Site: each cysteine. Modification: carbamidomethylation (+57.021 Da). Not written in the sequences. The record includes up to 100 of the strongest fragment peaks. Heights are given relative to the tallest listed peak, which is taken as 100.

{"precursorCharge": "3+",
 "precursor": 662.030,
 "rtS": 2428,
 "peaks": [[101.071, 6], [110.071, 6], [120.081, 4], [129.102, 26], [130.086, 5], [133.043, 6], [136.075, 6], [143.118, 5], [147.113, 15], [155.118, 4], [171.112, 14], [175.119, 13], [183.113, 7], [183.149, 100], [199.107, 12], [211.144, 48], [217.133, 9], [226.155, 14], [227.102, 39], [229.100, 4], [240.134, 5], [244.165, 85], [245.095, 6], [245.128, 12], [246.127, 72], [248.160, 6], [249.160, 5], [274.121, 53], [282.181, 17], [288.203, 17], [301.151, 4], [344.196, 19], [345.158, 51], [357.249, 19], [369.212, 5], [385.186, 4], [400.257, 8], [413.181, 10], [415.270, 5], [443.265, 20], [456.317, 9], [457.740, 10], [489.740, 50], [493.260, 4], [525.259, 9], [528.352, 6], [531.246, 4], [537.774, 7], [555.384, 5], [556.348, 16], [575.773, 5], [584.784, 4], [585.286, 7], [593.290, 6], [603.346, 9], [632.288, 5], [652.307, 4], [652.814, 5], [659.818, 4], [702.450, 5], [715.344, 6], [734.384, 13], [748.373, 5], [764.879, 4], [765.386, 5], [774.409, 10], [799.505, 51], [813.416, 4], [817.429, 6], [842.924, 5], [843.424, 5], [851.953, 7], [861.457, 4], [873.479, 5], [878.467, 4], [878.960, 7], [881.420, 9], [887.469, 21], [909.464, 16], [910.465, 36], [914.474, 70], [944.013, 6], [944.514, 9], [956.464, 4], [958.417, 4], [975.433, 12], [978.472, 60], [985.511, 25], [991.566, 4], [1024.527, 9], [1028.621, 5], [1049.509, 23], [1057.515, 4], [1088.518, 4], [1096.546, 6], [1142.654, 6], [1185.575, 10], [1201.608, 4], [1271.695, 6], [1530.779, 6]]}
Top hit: PLASSEKENTQPFVVLPK
Assignment confidence: near certain
Calculated mass: 1983.0677 Da | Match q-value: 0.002 | From protein: Protein Niban 1 (NIBAN1, Q9BZQ8) | Organism: Homo sapiens | Specificity: one end was not made by the enzyme | Residues whose order the peaks leave open: S5-E6
Annotated peaks: 101.07 = imm. Q, 120.08 = imm. F, 129.10 = y1-H2O, 130.09 = y1-NH3, 147.11 = y1, 183.15 = a2, 211.14 = b2, 226.16 = y2-H2O, 244.17 = y2, 282.18 = b3, 344.20 = int PFV, 357.25 = y3, 369.21 = b4, 400.26 = y7 2+, 443.27 = int PFVV, 456.32 = y4, 555.38 = y5, 556.35 = int PFVVL, 585.29 = b6, 593.29 = b11 2+, 702.45 = y6, 715.34 = b13 2+, 764.88 = b14 2+, 765.39 = b14 2+ 13C, 799.51 = y7, 851.95 = y15 2+, 878.47 = y16-H2O 2+, 878.96 = y16-NH3 2+, 887.47 = y16 2+, 944.01 = y17 2+, 944.51 = y17 2+ 13C, 956.46 = b9, 1057.52 = b10, 1142.65 = y10, 1185.58 = b11, 1271.70 = y11

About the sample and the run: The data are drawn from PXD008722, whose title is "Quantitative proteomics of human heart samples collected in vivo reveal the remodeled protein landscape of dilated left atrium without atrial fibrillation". Organism: Homo sapiens. The sample: material: right atrium biopsy; clinical group: mitral valve regurgitation; fraction: 12. The protein sample was treated with trypsin for digestion. MS instrument: Q Exactive | fragmentation: HCD.